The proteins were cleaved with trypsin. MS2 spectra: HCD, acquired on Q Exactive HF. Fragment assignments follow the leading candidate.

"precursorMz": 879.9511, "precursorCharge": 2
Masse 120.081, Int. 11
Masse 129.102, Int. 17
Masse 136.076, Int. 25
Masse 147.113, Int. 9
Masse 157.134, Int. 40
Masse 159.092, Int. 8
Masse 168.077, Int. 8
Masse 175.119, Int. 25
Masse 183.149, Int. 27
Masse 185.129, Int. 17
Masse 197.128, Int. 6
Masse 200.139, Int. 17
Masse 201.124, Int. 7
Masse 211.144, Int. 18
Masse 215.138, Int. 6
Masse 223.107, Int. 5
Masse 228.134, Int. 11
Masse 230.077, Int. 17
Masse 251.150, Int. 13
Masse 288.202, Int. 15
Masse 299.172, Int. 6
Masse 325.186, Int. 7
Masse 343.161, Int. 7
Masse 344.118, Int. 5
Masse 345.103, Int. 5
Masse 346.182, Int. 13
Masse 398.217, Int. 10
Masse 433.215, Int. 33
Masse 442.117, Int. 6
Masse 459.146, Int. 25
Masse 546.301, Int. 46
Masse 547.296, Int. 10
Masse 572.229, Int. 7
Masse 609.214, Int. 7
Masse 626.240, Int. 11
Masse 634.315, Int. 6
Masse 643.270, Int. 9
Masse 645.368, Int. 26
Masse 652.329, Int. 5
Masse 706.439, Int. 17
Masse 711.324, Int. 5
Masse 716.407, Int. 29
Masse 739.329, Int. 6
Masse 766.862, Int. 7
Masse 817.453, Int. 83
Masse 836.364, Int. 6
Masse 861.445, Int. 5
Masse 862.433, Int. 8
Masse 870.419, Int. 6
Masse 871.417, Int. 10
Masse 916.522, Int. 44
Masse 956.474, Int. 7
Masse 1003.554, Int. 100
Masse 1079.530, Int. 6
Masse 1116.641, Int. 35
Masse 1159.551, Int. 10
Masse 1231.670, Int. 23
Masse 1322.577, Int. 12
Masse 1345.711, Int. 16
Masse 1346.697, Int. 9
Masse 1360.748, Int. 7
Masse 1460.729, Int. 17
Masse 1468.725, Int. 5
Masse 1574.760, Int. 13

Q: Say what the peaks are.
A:
175.119 → y1
346.182 → y3
433.215 → y4
546.301 → y5
645.368 → y6
716.407 → y7
817.453 → y8
916.522 → y9
1003.554 → y10
1116.641 → y11
1231.670 → y12
1345.711 → y13
1460.729 → y14
185.129 → b2
299.172 → b3
643.270 → b6
626.240 → b6-NH3
739.329 → b7-NH3
157.134 → a2
200.139 → internal IN-CO
201.124 → internal LS
228.134 → internal IN
230.077 → internal ND
343.161 → internal IND
344.118 → internal NDN
345.103 → internal DND
459.146 → internal NDND

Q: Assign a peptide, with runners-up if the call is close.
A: AINDNDLSVTAVLSGNR
How sure: 99%

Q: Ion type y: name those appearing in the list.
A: y1, y3, y4, y5, y6, y7, y8, y9, y10, y11, y12, y13 and y14.

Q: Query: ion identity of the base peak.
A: m/z 1003.554 is y10: the last 10 residues (SVTAVLSGNR), charge 1+.

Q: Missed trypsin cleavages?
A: None were missed.